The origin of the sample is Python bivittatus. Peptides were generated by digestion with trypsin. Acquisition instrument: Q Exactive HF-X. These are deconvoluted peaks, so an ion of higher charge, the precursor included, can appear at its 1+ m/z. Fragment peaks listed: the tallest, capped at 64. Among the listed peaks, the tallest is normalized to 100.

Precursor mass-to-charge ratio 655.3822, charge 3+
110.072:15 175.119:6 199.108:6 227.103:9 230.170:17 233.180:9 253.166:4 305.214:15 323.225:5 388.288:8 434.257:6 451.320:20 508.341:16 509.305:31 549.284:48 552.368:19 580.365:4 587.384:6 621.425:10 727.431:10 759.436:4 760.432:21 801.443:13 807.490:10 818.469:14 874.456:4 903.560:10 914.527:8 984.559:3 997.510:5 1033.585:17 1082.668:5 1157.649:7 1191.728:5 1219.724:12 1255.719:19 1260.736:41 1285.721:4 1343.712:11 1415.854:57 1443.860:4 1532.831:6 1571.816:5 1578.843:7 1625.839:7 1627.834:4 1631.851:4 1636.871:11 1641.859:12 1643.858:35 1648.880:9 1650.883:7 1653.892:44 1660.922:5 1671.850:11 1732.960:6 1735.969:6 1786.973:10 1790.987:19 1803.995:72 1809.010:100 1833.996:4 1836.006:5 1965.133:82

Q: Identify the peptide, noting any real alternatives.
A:
* (+304.21)-EDLRLPEGELGK(+304.21) [near certain, 99%]

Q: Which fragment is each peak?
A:
m/z 451.320: y1 +K(+304.21)
m/z 508.341: y2 +G
m/z 621.425: y3 +L
m/z 807.490: y5 +GE
m/z 1033.585: y7 +PE
m/z 1415.854: y10 +LRL
m/z 434.257: b1 +(+304.21)-E
m/z 549.284: b2 +D
m/z 818.469: b4 +LR
m/z 1157.649: b7 +LPE
m/z 1343.712: b9 +GE
m/z 801.443: b4-NH3
m/z 914.527: b5-NH3
m/z 305.214: whole tag

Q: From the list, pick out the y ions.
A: y1, y2, y3, y5, y7 and y10.

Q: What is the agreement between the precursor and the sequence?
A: Using the theoretical m/z of 655.3818, one obtains an error of +0.6 ppm.

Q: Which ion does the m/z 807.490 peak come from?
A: m/z 807.490 corresponds to y5, i.e. the last 5 residues (GELGK), charge 1+.

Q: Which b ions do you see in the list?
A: b1, b2, b4, b7 and b9.